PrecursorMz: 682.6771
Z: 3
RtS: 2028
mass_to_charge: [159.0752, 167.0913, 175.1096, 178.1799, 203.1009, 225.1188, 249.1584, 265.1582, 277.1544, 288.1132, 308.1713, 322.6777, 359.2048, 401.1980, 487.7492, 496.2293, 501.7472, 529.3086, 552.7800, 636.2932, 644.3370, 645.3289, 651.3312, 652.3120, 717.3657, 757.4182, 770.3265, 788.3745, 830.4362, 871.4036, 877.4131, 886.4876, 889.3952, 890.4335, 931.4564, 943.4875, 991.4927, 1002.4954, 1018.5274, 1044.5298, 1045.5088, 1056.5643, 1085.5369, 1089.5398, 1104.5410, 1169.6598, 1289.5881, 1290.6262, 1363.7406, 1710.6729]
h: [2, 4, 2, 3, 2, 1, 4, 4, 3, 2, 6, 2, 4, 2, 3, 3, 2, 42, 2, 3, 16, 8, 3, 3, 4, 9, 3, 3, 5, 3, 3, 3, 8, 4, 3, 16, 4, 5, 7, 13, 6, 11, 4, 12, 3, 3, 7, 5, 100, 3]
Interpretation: TTVTHTM(+15.99)TLTGEIDPVTGR (90%)
PTMs: oxidation on M7
Formula: C85H144N24O32S
Mass error: -0.2 ppm
Share of listed intensity explained: 37%
Observed mass: 2045.009 Da
Order not shown by the fragments: V3-M7, G11-E12, P15-R19
Peak assignments: a2 at 175.1096, b2 at 203.1009, y5(2+) at 265.1582, y6(2+) at 322.6777, b9(2+) at 501.7472, y5 at 529.3086, b12-H2O(2+) at 636.2932, y6 at 644.3370, y7 at 757.4182, b7 at 788.3745, b8-H2O at 871.4036, b8 at 889.3952, y9 at 943.4875, b9 at 1002.4954, y10 at 1044.5298, b10-H2O at 1085.5369, b12 at 1289.5881

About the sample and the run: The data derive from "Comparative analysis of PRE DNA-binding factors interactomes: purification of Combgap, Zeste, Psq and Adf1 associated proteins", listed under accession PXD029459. The biological material was derived from Drosophila melanogaster. S2 nuclear extract immunoprecipitated with antibody-coupled protein A Sepharose, SDS elution, TCA precipitation, SDC reduction/alkylation, trypsin digestion, SDB-RPS StageTip cleanup; nanoLC C18 reverse phase, Orbitrap Fusion Lumos, DDA with HCD. The sample was digested using trypsin. Recorded on Orbitrap Fusion Lumos.